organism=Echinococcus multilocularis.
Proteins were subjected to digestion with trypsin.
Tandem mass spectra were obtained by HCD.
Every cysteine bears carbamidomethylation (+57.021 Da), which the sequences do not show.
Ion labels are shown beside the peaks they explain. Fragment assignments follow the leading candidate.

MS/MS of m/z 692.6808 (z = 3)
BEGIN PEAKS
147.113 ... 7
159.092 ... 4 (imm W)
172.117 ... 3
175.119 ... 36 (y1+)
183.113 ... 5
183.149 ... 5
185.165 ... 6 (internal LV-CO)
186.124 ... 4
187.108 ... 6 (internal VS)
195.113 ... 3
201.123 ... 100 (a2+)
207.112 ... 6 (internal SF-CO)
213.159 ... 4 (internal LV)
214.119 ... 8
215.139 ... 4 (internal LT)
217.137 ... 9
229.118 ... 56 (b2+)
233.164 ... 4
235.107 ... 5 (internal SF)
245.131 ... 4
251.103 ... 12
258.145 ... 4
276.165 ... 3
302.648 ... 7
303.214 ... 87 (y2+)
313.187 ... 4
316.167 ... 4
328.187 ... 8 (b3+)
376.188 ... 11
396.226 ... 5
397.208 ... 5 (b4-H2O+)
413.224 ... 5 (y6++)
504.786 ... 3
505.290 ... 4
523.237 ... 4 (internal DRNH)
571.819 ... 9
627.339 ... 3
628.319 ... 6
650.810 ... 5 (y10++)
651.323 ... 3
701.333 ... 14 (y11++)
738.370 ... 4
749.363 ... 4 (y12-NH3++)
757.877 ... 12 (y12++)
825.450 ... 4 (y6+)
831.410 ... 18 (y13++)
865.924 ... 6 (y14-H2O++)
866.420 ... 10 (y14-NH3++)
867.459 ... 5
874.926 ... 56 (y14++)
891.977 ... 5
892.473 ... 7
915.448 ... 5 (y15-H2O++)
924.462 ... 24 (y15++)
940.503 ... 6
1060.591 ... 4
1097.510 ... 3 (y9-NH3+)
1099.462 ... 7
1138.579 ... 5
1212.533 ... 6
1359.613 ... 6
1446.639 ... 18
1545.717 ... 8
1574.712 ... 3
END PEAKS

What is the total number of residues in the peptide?
17 amino acid residues.

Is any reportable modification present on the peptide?
No, there is none to report.

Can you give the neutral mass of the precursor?
(m/z − 1.00728) × 3 = 2075.021 Da.

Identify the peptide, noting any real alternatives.
DLVSFLTWSSDRNHDKR (0.99)

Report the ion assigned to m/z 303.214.
The peak at m/z 303.214 comes from y2+, that is, the last 2 residues (KR), charge 1+.